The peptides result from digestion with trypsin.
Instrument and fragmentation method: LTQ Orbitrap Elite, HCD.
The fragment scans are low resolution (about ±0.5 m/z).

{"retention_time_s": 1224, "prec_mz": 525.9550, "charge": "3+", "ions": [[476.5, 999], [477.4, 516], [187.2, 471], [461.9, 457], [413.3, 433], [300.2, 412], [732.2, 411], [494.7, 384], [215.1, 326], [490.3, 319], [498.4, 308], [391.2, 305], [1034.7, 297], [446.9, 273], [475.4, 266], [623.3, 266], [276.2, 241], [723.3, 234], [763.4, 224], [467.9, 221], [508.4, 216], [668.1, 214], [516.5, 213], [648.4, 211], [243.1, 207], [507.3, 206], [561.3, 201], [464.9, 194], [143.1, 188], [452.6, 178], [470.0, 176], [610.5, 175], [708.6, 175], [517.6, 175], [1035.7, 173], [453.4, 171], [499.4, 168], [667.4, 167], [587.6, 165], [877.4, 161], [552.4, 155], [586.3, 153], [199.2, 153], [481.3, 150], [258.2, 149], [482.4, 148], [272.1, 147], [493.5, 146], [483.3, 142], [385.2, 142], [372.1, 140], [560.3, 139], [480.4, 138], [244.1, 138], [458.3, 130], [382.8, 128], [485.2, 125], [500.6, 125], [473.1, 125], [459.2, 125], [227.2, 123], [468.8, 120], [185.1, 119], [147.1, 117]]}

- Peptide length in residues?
  14 residues long.

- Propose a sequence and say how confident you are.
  {"IENGKPTLTDFGRK": "very strong"}

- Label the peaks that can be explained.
  732.2 y13^2, 215.1 a2, 490.3 y4-17, 1034.7 y9, 723.3 y6, 243.1 b2, 507.3 y4, 610.5 y11^2, 1035.7 y9 iso1, 667.4 y12^2, 147.1 y1

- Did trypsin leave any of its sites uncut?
  1, after R13.